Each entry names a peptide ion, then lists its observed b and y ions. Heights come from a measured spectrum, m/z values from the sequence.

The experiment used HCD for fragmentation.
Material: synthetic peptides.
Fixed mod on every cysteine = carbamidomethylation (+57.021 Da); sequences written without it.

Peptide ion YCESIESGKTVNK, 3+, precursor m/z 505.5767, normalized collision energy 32
[
147.113/3901 = y1
261.156/4514 = y2
295.187/269 = y5^2
323.698/640 = y6^2
324.101/6537 = b2
360.224/1360 = y3
367.214/3147 = y7^2
431.735/2137 = y8^2
453.144/1324 = b3
461.272/3742 = y4
488.277/2563 = y9^2
531.793/6410 = y10^2
540.176/1765 = b4
589.367/826 = y5
596.314/8993 = y11^2
646.388/3808 = y6
653.260/274 = b5
676.330/9999 = y12^2
733.420/9408 = y7
862.463/8739 = y8
975.547/1637 = y9
1062.579/3391 = y10
1155.499/118 = b10
1191.622/203 = y11
]

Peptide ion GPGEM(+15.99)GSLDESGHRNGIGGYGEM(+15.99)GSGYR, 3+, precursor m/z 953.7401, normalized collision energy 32
[
155.081/9999 = b2
175.119/4680 = y1
212.103/9965 = b3
341.146/9750 = b4
395.204/1957 = y3
482.236/965 = y4
488.181/3274 = b5
539.257/2241 = y5
686.293/1344 = y6
713.804/1188 = b14^2
795.360/1659 = y15^2
799.337/827 = b16^2
815.335/796 = y7
855.879/1506 = b17^2
863.889/1268 = y16^2
872.357/1748 = y8
884.389/991 = b18^2
892.400/4409 = y17^2
1000.437/5444 = y19^2
1035.420/1151 = y9
1057.951/2861 = y20^2
1087.464/1894 = b22^2
1114.493/1672 = y21^2
1149.463/3750 = y11
1158.009/1526 = y22^2
1186.520/5141 = y23^2
1260.037/1756 = y24^2
]

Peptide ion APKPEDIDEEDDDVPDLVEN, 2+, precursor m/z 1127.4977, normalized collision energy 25
[
262.103/593 = y2
297.192/572 = b3
361.172/559 = y3
474.256/301 = y4
523.287/264 = b5
638.314/536 = b6
686.336/9999 = y6
735.299/727 = b13^2
751.398/832 = b7
784.834/1088 = b14^2
785.404/536 = y7
833.360/167 = b15^2
866.425/641 = b8
890.873/1719 = b16^2
947.415/4853 = b17^2
995.468/685 = b9
996.950/2988 = b18^2
1061.471/1531 = b19^2
1124.511/726 = b10
1239.538/421 = b11
1354.564/419 = b12
1469.591/1039 = b13
1568.660/7909 = b14
1780.740/281 = b16
1893.824/296 = b17
]